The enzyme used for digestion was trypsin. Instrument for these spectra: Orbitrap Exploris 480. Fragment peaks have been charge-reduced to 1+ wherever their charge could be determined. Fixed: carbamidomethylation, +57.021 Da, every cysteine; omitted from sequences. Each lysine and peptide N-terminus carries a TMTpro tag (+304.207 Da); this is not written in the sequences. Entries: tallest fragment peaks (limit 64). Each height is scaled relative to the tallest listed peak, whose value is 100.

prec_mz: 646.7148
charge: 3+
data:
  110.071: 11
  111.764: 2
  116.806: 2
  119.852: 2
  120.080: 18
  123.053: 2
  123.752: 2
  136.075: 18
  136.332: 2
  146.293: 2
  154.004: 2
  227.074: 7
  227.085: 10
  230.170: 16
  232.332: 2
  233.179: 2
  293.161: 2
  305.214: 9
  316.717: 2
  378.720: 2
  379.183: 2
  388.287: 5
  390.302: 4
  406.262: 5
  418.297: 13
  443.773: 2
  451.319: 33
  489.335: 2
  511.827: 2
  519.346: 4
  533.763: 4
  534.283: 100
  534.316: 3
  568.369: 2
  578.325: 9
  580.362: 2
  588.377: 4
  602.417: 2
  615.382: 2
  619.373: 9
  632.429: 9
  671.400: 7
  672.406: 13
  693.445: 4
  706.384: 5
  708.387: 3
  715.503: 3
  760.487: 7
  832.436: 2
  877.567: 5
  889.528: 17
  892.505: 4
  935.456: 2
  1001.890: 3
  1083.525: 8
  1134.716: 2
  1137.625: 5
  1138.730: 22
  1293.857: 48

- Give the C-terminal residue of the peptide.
  It is lysine (K).

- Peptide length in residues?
  It contains 11 residues.

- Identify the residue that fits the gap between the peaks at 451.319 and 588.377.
  A difference of 137.058 is observed; it matches histidine (H), residue mass 137.059.

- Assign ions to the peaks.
  451.319 [y1 +K]; 588.377 [y2 +H]; 443.773 [y5(2+) +LQG]; 406.262 [b1 +T]; 519.346 [b2 +L]; 632.429 [b3 +L]; 760.487 [b4 +Q]; 889.528 [b5 +E]; 378.720 [y4-17(2+)]; 110.071 [imm H]; 136.075 [imm Y]; 305.214 [tag ion]

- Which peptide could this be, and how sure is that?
    TLLQEYLQGHK	almost certain